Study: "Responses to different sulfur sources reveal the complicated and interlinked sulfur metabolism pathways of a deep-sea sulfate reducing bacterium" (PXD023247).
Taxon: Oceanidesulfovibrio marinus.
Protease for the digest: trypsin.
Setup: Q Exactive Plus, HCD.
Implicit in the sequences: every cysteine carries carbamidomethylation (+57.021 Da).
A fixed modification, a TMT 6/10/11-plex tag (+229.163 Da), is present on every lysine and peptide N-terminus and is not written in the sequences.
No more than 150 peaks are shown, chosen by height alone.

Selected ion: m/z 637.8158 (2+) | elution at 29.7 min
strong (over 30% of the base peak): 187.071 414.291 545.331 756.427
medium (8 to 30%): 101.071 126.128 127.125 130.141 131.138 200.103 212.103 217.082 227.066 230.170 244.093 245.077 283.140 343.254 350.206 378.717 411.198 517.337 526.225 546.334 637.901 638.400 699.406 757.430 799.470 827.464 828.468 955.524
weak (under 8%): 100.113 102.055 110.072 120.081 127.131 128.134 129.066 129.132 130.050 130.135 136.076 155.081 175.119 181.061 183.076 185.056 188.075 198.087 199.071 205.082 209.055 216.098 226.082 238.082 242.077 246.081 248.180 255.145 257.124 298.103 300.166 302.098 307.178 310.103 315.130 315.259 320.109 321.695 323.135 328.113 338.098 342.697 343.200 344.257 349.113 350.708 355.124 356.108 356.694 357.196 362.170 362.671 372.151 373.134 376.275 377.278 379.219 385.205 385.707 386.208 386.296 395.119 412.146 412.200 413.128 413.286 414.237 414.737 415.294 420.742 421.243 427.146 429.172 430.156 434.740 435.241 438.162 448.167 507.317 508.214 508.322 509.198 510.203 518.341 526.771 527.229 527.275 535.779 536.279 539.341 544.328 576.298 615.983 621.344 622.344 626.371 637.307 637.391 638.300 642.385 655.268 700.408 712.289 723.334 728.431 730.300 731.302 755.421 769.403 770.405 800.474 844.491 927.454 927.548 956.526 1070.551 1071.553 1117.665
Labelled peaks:
205.082 y2
320.109 y3
448.167 y4
730.300 y8
343.254 b1
414.291 b2
545.331 b3
642.385 b4
699.406 b5
756.427 b6
827.464 b7
955.524 b8
1070.551 b9
187.071 y2-H2O
302.098 y3-H2O
430.156 y4-H2O
712.289 y8-H2O
315.259 a1
386.296 a2
517.337 a3
728.431 a6
799.470 a7
129.066 internal-GA
155.081 internal-PG
200.103 internal-AQ
212.103 internal-PGG
216.098 internal-QD-CO
217.082 internal-DE-CO
227.066 internal-DE-H2O
244.093 internal-QD
245.077 internal-DE
257.124 internal-GAQ
283.140 internal-PGGA
315.130 internal-AQD
355.124 internal-QDE-H2O
372.151 internal-GAQD
373.134 internal-QDE
411.198 internal-PGGAQ
526.225 internal-PGGAQD
101.071 immonium Q
102.055 immonium E
230.170 tag ion
126.128 reporter
127.125 reporter
127.131 reporter
128.134 reporter
129.132 reporter
130.135 reporter
130.141 reporter
131.138 reporter
188.075 y2-H2O M+1
246.081 internal-DE M+1
344.257 b1 M+1
412.200 internal-PGGAQ M+1
415.294 b2 M+1
518.341 a3 M+1
527.229 internal-PGGAQD M+1
546.334 b3 M+1
700.408 b5 M+1
731.302 y8 M+1
757.430 b6 M+1
800.474 a7 M+1
828.468 b7 M+1
956.526 b8 M+1
1071.553 b9 M+1
Top candidate: IAMPGGAQDEG (99%)
Modified residues: only the fixed ones; Chemical formula: C50[13C]4H88N13[15N]O19S; Explained intensity: 73%; Cleavages seen: 9 of 10; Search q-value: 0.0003; Source protein: Type I-E CRISPR-associated protein Cas5/CasD (cas5e, A0ABX6NCV5); Location: 235-245; Protein's organism: Oceanidesulfovibrio marinus; Order taken from the database: E10-G11